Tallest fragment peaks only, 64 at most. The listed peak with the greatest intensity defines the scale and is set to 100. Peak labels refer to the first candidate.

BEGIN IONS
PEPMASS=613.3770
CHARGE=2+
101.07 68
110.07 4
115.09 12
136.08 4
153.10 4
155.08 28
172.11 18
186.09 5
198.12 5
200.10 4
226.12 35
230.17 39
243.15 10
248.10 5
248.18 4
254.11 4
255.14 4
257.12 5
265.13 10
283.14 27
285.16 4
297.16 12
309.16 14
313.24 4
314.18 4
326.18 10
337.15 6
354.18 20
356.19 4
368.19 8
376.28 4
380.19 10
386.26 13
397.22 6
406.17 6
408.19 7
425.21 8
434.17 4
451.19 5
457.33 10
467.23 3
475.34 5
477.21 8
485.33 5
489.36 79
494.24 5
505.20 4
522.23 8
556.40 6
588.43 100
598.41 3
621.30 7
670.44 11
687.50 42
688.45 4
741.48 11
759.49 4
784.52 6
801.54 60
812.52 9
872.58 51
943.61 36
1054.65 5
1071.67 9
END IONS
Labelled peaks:
- y3, 588.43
- y2, 489.36
- Imm-Q, 101.07
- y5, 801.54
- y6, 872.58
- y4, 687.50
- whole tag, 230.17
- y7, 943.61
- internal PQ, 226.12
- b2, 155.08
- b3, 283.14
- b4, 354.18
- internal QA-CO, 172.11
- internal PQA, 297.16
- internal NVVK[+229.1629], 670.44
- b3-H2O, 265.13
- internal VK[+229.1629], 457.33
- a4, 326.18
- y8, 1071.67
- b5, 425.21
- b6-NH3, 522.23
- internal PQAA, 368.19
- b5-NH3, 408.19
- b7-NH3, 621.30
- b4-NH3, 337.15
- internal VVK[+229.1629], 556.40
- y5-NH3, 784.52
- a5, 397.22
- y8-NH3, 1054.65
- internal AAN, 257.12
- internal AN, 186.09
- internal PQ-CO, 198.12
- internal QA, 200.10
- internal AANV, 356.19
- a3, 255.14
- internal ANV, 285.16
Call: GPQAANVVK[+229.1629]L
Est. probability: 0.99
Modified residues: a TMT 6/10/11-plex tag on K9; Calculated monoisotopic mass: 1224.7393 Da; Precursor error: +0.1 ppm; Cleavages seen: 7 of 9; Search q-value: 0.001; From protein: Cold shock protein CspA (cspA, Q7A2R8); Species: Staphylococcus aureus

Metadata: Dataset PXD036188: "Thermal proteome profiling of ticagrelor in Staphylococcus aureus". The sample comes from Staphylococcus aureus. Experimental condition: tmt mix: ticagrelor doses and temperatures (2D thermal proteome profiling). Cleaved with trypsin. MS used: Q Exactive.